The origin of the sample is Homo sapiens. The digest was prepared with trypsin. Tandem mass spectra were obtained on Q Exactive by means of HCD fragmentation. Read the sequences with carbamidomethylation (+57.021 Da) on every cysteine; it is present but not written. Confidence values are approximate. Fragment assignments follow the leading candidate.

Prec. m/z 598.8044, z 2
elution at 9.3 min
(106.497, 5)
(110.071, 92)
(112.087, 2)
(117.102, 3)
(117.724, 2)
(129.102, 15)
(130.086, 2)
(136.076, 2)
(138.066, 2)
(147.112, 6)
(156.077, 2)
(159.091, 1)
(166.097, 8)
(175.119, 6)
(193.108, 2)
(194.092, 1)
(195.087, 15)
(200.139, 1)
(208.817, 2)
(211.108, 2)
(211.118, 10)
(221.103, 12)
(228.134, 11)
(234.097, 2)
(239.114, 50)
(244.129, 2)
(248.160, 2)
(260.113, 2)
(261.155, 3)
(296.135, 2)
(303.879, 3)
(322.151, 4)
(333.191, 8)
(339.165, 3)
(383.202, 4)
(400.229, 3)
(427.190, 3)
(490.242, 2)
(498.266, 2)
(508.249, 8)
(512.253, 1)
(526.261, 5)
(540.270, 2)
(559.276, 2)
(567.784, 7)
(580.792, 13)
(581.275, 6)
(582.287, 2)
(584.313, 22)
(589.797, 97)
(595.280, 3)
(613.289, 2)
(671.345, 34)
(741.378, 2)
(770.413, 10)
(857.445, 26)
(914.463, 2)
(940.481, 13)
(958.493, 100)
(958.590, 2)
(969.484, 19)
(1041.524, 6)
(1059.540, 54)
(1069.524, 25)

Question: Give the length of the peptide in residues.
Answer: Its length is 12 residues.

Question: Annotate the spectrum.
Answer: 958.493 (y10) | 589.797 (prec-H2O 2+) | 110.071 (imm(H)) | 1059.540 (y11) | 239.114 (b2) | 671.345 (y7) | 857.445 (y9) | 584.313 (y6) | 940.481 (y10-H2O) | 221.103 (b2-H2O) | 211.118 (a2) | 770.413 (y8) | 508.249 (b5-H2O) | 175.119 (y1) | 1041.524 (y11-H2O) | 526.261 (b5) | 322.151 (b3-H2O) | 383.202 (y4-NH3) | 595.280 (b6-H2O) | 400.229 (y4) | 427.190 (b4) | 613.289 (b6) | 112.087 (imm(R-NH3)) | 498.266 (a5)

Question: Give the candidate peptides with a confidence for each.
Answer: HTTSVSPSPAGR, 99%

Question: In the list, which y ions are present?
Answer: y1, y4, y6, y7, y8, y9, y10 and y11.

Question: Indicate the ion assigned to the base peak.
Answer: It is y10 at m/z 958.493: the last 10 residues (TSVSPSPAGR), charge 1+.